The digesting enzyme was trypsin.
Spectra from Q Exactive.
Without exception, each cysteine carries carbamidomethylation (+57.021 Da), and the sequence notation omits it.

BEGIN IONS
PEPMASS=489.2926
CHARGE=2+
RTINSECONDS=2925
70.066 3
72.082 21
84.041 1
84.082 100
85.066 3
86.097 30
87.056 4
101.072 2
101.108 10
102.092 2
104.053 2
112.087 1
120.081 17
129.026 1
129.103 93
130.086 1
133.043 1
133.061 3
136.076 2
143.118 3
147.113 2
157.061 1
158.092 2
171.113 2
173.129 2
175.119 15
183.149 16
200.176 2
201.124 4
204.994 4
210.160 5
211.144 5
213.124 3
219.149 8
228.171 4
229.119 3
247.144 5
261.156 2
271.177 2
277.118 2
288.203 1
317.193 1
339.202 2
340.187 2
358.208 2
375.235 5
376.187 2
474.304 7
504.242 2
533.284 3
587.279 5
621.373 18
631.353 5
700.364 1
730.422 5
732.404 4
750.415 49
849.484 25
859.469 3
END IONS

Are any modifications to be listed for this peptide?
Modifications to report: none.

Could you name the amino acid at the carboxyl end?
The residue is arginine (R).

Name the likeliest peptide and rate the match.
KVEFVSIR, 99%

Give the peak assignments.
imm. K-NH3	84.08
y6	750.42
imm. L/I	86.10
y7	849.48
imm. V	72.08
y5	621.37
imm. F	120.08
y1	175.12
a1	101.11
int(FV-CO)	219.15
y4	474.30
b2-NH3	211.14
y3	375.24
int(FV)	247.14
b2-H2O	210.16
b2	228.17
y6-H2O	732.40
int(SI)	201.12
int(VE)	229.12
y3-NH3	358.21
int(EF)	277.12
a2	200.18
y1-NH3	158.09
b3-H2O	339.20
y2-NH3	271.18
int(SI-CO)	173.13
b3-NH3	340.19
int(VEF)	376.19
imm. R-NH3	112.09
y2	288.20

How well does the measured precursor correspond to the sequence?
Calc. m/z 489.2926, error +0.1 ppm.